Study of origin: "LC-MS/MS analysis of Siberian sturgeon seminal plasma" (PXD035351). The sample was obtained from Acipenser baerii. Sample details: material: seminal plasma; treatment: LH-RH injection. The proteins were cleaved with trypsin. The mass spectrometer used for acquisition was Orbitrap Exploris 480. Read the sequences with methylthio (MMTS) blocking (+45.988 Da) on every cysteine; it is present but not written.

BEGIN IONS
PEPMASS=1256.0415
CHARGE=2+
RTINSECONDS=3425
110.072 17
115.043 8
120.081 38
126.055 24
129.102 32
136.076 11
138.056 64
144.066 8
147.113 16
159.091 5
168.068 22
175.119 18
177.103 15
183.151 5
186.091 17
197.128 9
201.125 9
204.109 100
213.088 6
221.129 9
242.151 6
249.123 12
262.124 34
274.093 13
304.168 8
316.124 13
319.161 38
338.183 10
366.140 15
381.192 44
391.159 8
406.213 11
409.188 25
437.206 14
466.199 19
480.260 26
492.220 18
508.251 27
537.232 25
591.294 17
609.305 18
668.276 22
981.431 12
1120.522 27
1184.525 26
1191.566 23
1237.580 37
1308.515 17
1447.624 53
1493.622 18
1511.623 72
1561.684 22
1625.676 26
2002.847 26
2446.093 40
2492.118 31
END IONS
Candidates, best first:
1. GFGFVTFENPDDAKDAMMAM(+15.99)N(+0.98)GK selected as M+1 [90%]
Modifications: oxidation on M20 and deamidation on N21
Share of listed intensity explained: 49%
From protein: Cold-inducible RNA-binding protein B-like isoform X1 (cirbp-b, A0AAD8FXR1)
Order taken from the database: G1-F4, F7-E8, P10-D12, A13-M17, N21-G22
Explained peaks: 147.113 (y1); 319.161 (y3); 466.199 (y4); 537.232 (y5); 668.276 (y6); 1184.525 (y11); 1511.623 (y14); 1625.676 (y15); 2002.847 (y18); 409.188 (b4); 508.251 (b5); 609.305 (b6); 129.102 (y1-H2O); 1120.522 (y11-CH4SO); 1447.624 (y14-CH4SO); 1493.622 (y14-H2O); 591.294 (b6-H2O); 177.103 (a2); 381.192 (a4); 480.260 (a5); 304.168 (int(GFV)); 391.159 (int(FEN)); 120.081 (imm F)